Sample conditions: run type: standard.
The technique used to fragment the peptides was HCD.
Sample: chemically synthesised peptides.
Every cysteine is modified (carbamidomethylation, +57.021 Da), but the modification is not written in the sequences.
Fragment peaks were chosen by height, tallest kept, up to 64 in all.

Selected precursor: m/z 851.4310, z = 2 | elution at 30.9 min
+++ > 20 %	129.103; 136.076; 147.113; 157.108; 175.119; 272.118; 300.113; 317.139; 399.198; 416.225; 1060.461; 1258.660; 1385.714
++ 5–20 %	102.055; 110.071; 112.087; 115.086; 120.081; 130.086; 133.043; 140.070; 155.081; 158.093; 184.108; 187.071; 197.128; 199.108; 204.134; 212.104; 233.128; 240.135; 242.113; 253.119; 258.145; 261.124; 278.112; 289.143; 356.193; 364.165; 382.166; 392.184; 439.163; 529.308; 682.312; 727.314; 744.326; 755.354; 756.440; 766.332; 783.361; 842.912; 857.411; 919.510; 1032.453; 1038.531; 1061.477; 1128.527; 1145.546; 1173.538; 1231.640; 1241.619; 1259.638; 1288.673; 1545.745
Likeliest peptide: RCPGPNTYNILPGSR
Est. probability: 99%
Mods: only the fixed ones
Theoretical neutral mass: 1700.8417 Da
Bonds covered: 11 of 14
Order not shown by the fragments: P5-N6, P12-S14
What each peak is:
* 112.087 = imm(R-NH3)
* 133.043 = imm(C(cam))
* 136.076 = imm(Y)
* 155.081 = int. PG
* 157.108 = y1-H2O
* 158.093 = y1-NH3
* 175.119 = y1
* 184.108 = int. PN-CO
* 212.104 = int. PN
* 242.113 = int. PGS
* 278.112 = int. YN
* 289.143 = a2
* 300.113 = b2-NH3
* 317.139 = b2
* 392.184 = b7++
* 399.198 = y4-NH3
* 416.225 = y4
* 529.308 = y5
* 682.312 = b6
* 755.354 = b14-H2O++
* 756.440 = y7
* 766.332 = b7-NH3
* 783.361 = b7
* 842.912 = precursor-NH3++
* 919.510 = y8
* 1060.461 = b9
* 1145.546 = a10
* 1173.538 = b10
* 1231.640 = y11
* 1288.673 = y12
* 1385.714 = y13
* 1545.745 = y14